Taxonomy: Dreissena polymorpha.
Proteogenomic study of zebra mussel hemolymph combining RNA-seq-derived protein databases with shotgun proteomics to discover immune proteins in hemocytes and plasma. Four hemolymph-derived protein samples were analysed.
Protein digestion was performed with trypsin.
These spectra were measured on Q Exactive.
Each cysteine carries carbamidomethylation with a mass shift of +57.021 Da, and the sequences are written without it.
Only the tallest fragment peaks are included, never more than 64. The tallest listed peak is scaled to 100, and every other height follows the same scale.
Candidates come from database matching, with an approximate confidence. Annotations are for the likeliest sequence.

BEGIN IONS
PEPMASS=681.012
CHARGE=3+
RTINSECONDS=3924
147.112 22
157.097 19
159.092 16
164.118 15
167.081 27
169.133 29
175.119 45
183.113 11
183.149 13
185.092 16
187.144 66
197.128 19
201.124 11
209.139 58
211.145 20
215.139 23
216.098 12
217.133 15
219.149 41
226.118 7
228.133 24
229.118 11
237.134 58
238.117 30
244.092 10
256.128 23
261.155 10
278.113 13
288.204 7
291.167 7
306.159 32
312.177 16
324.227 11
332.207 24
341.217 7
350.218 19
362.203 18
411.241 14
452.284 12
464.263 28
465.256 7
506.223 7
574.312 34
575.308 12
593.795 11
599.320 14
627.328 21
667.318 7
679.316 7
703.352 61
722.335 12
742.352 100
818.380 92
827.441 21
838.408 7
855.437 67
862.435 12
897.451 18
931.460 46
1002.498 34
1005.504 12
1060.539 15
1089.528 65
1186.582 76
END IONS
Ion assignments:
y1 +R	175.119
y2 +H	312.177
y3 +V	411.241
y4 +Y	574.312
y5 +E	703.352
y6 +D	818.380
y7 +I	931.460
y8 +A	1002.498
y9 +S	1089.528
y10 +P	1186.582
y10++	593.795
b2 +HV	237.134
b3 +I	350.218
b4 +N	464.263
b5 +Y	627.328
b6 +D	742.352
b7 +L	855.437
b3-H2O	332.207
b7-NH3	838.408
a2	209.139
a7	827.441
int PS-CO	157.097
int PS-H2O	167.081
int LP-CO	183.149
int PS	185.092
int DL-CO	201.124
int LP	211.145
int IN	228.133
int DL	229.118
int PSA-H2O	238.117
int PSA	256.128
int NY	278.113
int INYD	506.223
Proposed sequence: HVINYDLPSAIDEYVHR (confidence 0.99)
PTMs: none; Calculated mass: 2040.0065 Da; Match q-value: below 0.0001; From protein: RNA helicase (DPMN_105108, A0A9D4HE82); Location: 349-365; Species: Dreissena polymorpha